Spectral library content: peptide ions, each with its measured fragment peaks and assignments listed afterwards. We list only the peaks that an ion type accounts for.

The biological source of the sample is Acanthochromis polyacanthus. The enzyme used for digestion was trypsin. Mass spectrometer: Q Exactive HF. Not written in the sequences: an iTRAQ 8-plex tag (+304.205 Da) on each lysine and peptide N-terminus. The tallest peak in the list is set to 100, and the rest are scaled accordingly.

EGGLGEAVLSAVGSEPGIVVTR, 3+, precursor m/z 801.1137
1) 143.119/9 [int(GL-CO)]
2) 155.082/8 [int(PG)]
3) 157.097/8 [int(VG)]
4) 171.113/8 [int(GL)]
5) 175.119/28 [y1]
6) 187.071/11 [int(GE)]
7) 258.108/8 [int(GEA)]
8) 268.166/7 [int(PGI)]
9) 276.166/8 [y2]
10) 305.211/19 [intact tag]
11) 367.235/8 [int(PGIV)]
12) 375.237/9 [y3]
13) 434.254/16 [b1]
14) 474.305/13 [y4]
15) 661.381/20 [b4]
16) 718.404/10 [b5]
17) 741.463/100 [y7]
18) 847.442/37 [b6]
19) 870.507/10 [y8]
20) 918.482/98 [b7]
21) 957.536/22 [y9]
22) 1014.559/72 [y10]
23) 1017.551/53 [b8]
24) 1113.629/26 [y11]
25) 1184.667/7 [y12]
26) 1271.702/12 [y13]
How sure: secure